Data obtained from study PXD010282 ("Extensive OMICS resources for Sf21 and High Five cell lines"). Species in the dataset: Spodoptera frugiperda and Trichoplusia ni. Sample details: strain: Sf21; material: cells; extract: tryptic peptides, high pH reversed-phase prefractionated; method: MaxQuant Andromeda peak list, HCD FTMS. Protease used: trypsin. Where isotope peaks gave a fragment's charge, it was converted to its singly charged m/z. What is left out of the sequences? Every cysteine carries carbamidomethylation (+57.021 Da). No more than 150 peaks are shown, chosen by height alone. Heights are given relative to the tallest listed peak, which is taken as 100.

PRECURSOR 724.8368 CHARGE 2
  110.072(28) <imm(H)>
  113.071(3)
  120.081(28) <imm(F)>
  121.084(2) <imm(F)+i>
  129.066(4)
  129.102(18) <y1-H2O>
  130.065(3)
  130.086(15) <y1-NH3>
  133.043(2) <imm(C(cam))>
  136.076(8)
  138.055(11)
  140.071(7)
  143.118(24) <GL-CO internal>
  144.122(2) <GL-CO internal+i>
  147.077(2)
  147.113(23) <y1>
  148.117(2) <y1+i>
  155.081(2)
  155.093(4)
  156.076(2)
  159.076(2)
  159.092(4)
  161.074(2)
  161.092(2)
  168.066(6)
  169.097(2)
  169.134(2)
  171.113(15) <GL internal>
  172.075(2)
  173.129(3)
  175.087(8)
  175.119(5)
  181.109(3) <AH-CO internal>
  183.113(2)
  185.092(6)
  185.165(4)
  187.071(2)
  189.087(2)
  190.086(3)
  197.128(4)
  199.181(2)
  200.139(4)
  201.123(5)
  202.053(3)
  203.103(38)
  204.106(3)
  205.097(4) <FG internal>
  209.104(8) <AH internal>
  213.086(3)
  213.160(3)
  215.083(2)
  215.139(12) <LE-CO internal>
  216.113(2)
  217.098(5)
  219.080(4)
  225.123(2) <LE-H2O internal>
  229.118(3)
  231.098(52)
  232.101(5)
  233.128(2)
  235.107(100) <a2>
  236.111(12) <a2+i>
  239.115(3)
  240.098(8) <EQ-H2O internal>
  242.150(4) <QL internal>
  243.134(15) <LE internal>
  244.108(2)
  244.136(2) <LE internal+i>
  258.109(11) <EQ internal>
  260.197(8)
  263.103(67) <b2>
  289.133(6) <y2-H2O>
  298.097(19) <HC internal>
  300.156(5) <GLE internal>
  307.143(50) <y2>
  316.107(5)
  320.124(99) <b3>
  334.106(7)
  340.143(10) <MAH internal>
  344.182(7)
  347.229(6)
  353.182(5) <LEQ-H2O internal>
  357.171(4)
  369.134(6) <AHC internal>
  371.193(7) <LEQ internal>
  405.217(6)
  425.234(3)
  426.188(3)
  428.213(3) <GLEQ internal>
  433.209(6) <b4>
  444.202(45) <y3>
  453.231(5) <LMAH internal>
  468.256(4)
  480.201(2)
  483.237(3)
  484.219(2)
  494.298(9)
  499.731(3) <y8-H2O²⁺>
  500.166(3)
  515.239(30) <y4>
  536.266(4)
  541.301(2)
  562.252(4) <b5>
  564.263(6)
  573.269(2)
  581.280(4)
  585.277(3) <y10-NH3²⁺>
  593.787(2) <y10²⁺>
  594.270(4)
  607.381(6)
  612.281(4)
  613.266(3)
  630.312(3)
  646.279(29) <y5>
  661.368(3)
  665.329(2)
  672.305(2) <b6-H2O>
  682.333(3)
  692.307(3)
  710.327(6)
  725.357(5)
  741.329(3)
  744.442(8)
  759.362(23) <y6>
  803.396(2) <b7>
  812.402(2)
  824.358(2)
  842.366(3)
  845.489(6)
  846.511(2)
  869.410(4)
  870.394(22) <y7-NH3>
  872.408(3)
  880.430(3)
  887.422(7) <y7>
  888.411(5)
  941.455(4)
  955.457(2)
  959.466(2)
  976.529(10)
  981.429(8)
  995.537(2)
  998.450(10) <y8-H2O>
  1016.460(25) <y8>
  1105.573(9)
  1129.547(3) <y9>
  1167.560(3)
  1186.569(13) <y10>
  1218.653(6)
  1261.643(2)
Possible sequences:
* DFGLEQLMAHCK: almost certain, 99%
Molecular formula: C62H97N17O19S2
Mass error: +0.2 ppm
Cleavages seen: 10 of 11
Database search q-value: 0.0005
Protein match: Selenoprotein F (LOC118263809, A0A9R0EG55)
Species: Spodoptera frugiperda
Residues whose order the peaks leave open: D1-F2